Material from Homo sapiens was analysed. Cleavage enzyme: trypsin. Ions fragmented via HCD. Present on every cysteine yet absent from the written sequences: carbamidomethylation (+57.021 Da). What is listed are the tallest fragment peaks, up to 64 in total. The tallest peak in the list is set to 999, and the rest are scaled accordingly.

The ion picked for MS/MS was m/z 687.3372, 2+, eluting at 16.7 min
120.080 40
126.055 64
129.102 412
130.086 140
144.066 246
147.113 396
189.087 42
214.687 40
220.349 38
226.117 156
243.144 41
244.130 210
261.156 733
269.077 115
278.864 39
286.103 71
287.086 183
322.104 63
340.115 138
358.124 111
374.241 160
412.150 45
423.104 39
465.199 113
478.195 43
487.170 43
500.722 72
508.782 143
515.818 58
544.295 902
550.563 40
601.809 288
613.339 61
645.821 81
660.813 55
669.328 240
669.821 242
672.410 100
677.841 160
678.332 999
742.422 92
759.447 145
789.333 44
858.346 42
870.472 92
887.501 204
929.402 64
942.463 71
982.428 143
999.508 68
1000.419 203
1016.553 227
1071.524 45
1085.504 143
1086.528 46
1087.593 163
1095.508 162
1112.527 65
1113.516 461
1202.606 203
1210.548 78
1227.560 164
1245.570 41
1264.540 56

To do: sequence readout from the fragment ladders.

Neutral precursor mass: 1372.660 Da, from m/z 687.3372 at charge 2+.

Beginning at water plus a proton (19.018), read the y ions from the C-terminus:
y1 147.113: +128.095 = K
y2 261.156: +114.043 = N
y3 374.241: +113.085 = L/I
y ion 672.410: +298.169 = unidentified residues
y ion 759.447: +87.037 = S
y ion 887.501: +128.054 = Q
y ion 1016.553: +129.052 = E
y ion 1087.593: +71.040 = A
Taking the last y ion from MH+ leaves 286.07 = unidentified residues

b series, N-terminal end first, starting from the mass of a proton (1.007):
b ion 487.170: +486.163 = unidentified residues
b ion 929.402: +442.232 = unidentified residues
b ion 1113.516: +184.114 = a gap consistent with A + L/I
b ion 1227.560: +114.044 = N
Whole peptide (MH+, less water) minus the last b ion: 128.10 = K

b 929.402 plus y 672.410 differs from the neutral mass plus two protons by 227.14 = a gap consistent with A + R, or L/I + N, or Q + V
b 929.402 plus y 374.241 differs from the neutral mass plus two protons by 71.03 = A

Result: <286.07>AEQS<227.14>ALNK, incomplete where a mass is shown. Any L could be I.

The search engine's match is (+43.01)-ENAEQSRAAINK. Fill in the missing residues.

The gap of 286.07 is (+43.01)-EN, calculated 286.091.
The gap of 227.14 is RA, calculated 227.138.
The whole peptide comes to 1372.670 Da, against 1372.660 measured.

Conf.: near certain, 99%
Peak identities: y1 at 147.11 | y2 at 261.16 | y3 at 374.24 | y6 at 672.41 | y7 at 759.45 | y8 at 887.50 | y9 at 1016.55 | y9++ at 508.78 | y10 at 1087.59 | y10++ at 544.30 | b4 at 487.17 | b8 at 929.40 | b8++ at 465.20 | b9++ at 500.72 | b10 at 1113.52 | b11 at 1227.56 | y1-H2O at 129.10 | y1-NH3 at 130.09 | y2-H2O at 243.14 | y2-NH3 at 244.13 | y7-NH3 at 742.42 | y8-NH3 at 870.47 | y9-NH3 at 999.51 | b9-H2O at 982.43 | b10-H2O at 1095.51 | b11-NH3 at 1210.55 | parent-H2O++ at 678.33